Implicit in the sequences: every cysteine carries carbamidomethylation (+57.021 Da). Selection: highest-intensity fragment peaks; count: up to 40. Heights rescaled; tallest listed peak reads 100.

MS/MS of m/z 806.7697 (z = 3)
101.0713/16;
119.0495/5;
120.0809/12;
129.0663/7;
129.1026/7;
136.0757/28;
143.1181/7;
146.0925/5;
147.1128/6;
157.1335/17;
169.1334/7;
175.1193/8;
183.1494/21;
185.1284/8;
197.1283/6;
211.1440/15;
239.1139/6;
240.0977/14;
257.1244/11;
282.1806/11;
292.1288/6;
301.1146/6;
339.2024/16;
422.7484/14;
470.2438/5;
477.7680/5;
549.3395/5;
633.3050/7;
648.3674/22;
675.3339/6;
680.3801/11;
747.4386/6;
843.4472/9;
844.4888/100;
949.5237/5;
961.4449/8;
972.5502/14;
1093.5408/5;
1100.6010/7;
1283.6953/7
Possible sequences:
- AIPLPIQMYYQQQPVSTSVVR [fairly high]
Intensity explained: 76% | Bond coverage: 8 of 20 | From protein: AT-rich interactive domain-containing protein 2 (ARID2, Q68CP9) | Location: 603-623 | Precursor neutral mass: 2417.287 Da | Stretches of unproven order: A1-I2, L4-Q11, S16-V20
Fragment annotation: {"844.49": "y8", "136.08": "Imm-Y", "648.37": "y6", "183.15": "int IP-CO", "157.13": "a2", "101.07": "Imm-Q", "339.20": "int PIQ", "211.14": "int IP", "422.75": "y8++", "972.55": "y9", "680.38": "int PLPIQM", "257.12": "int QQ", "282.18": "b3", "185.13": "b2", "175.12": "y1", "633.31": "int PIQMY", "169.13": "int PV-CO", "1100.60": "y10", "197.13": "int PV", "747.44": "y7", "292.13": "int YQ", "549.34": "int PLPIQ", "477.77": "y9-H2O++", "470.24": "int PIQM"}

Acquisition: The material is from Homo sapiens. Conditions of this sample: material: cell line; strain: SKOV3IP1. The digesting enzyme was trypsin. The fragmentation method was HCD.